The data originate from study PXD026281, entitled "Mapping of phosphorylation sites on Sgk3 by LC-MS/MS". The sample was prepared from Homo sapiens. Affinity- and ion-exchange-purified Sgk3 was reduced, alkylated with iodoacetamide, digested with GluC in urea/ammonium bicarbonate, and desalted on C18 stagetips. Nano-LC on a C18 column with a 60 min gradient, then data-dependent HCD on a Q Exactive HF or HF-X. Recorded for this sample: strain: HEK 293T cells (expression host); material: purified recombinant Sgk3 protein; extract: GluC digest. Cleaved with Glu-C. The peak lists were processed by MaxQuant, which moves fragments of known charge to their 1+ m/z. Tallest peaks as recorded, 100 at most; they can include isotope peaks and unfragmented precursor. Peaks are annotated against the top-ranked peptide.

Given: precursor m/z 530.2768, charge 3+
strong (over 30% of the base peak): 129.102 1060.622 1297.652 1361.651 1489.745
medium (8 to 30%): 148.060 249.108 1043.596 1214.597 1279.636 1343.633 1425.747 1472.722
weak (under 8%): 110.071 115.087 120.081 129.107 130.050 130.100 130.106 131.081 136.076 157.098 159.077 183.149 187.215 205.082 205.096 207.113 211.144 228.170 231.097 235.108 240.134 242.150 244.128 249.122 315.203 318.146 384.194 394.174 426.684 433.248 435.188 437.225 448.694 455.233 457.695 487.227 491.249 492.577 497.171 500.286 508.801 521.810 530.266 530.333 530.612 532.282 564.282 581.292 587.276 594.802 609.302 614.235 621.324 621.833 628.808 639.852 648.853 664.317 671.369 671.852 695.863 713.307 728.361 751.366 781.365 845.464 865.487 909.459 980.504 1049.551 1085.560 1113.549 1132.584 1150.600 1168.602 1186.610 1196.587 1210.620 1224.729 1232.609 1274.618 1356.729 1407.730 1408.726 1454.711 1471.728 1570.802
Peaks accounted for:
1361.651  y11
1297.652  y11-CH4SO
1489.745  y12
1425.747  y12-CH4SO
1343.633  y11-H2O
148.060  y1
249.108  y2
1472.722  y12-NH3
1471.728  y12-H2O
228.170  b2
1274.618  y10
130.050  y1-H2O
1210.620  y10-CH4SO
120.081  F immonium
865.487  y7
433.248  y7^2+
532.282  y9-CH4SO^2+
564.282  y9^2+
231.097  y2-H2O
581.292  y5
211.144  b2-NH3
497.171  internal SFM[+15.9949]D
435.188  y4-H2O
315.203  b3
609.302  b5
628.808  y10-H2O^2+
Best match: VKSFM[+15.9949]DRKKGFTE [very high]
Molecular formula: C70H113N19O21S | Theoretical neutral mass: 1587.8079 Da | Mass error: +0.4 ppm | Intensity explained: 46% | Cleavages seen: 9 of 12 | Protein match: Caldesmon (CALD1, Q05682) | Residues: 478-490 | Species: Homo sapiens | Precursor neutral mass: 1587.809 Da